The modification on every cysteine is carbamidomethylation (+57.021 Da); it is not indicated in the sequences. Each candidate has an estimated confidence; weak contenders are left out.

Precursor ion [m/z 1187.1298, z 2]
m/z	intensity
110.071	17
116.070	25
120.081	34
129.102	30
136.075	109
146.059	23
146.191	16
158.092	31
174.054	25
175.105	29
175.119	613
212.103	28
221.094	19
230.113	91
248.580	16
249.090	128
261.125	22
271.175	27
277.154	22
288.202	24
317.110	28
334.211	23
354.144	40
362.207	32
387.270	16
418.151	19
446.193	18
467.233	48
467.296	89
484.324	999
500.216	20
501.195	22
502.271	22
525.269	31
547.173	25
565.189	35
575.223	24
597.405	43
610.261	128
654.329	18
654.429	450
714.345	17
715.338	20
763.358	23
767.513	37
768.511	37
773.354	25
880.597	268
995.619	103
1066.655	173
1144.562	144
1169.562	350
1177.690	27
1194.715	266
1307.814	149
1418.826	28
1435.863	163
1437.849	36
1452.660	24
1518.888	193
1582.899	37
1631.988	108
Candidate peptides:
1. M(+15.99)TSNDLLM(+15.99)QLQADLIGIPVLR	almost certain
Modifications: oxidation on M1 and oxidation on M8 | Molecular formula: C102H177N27O33S2 | Matched intensity: 74% | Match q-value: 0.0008 | Precursor neutral mass: 2372.245 Da
Assigned peaks:
- 158.092: y1-NH3
- 175.119: y1
- 221.094: a2
- 249.090: b2
- 261.125: internal LM(+15.99)
- 271.175: y2-NH3
- 288.202: y2
- 317.110: internal SND
- 387.270: y3
- 467.296: y4-NH3
- 484.324: y4
- 501.195: b5-CH4SO
- 502.271: internal LLM(+15.99)Q
- 547.173: b5-H2O
- 565.189: b5
- 597.405: y5
- 654.429: y6
- 767.513: y7
- 768.511: y7 iso1
- 773.354: b7-H2O
- 880.597: y8
- 995.619: y9
- 1066.655: y10
- 1177.690: y11-NH3
- 1194.715: y11
- 1307.814: y12
- 1418.826: y13-NH3
- 1435.863: y13
- 1518.888: y14-CH4SO
- 1582.899: y14
- 1631.988: y15-CH4SO

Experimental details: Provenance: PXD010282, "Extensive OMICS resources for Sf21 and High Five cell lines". Species in the dataset: Spodoptera frugiperda and Trichoplusia ni. Sample conditions: strain: Sf21; material: cells; extract: tryptic peptides, high pH reversed-phase prefractionated; method: MaxQuant Andromeda peak list, HCD FTMS. Peptides were produced with trypsin as the protease. Fragment m/z values are singly charged equivalents where a charge could be assigned, and as recorded otherwise.